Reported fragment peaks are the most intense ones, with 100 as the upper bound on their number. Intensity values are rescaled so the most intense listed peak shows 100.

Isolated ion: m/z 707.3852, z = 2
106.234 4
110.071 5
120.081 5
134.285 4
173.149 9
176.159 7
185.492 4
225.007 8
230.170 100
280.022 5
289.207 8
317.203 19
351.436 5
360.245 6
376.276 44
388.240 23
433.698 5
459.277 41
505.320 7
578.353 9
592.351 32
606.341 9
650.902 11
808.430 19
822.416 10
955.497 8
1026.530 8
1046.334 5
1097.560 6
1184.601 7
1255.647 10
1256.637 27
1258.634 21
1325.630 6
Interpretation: (+229.16)-SAAFSESEK(+229.16) - high, 99%
PTMs: a TMT 6/10/11-plex tag on the N-terminus and a TMT 6/10/11-plex tag on K9
Molecular formula: C56[13C]8H102N12[15N]2O21
Monoisotopic mass: 1412.7553 Da
Error: +0.4 ppm
Explained intensity: 71%
Backbone bonds with an ion: 7 of 8
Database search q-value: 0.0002
Observed mass: 1412.756 Da
Specificity: one end was not made by the enzyme
Fragment annotation:
ion	m/z
y1	376.276
y2	505.320
y3	592.351
y5	808.430
y6	955.497
y7	1026.530
y8	1097.560
b1	317.203
b2	388.240
b3	459.277
b4	606.341
b6	822.416
a1	289.207
a2	360.245
a4	578.353
immonium F	120.081
whole tag	230.170

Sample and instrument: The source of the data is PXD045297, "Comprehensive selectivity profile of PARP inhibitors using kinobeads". Species: Homo sapiens. Sample conditions: material: lysate mix of HEK293, K-562, HepG2 cells and placenta; method: kinobeads pull-down, TMT labelled. Proteins were proteolysed with trypsin.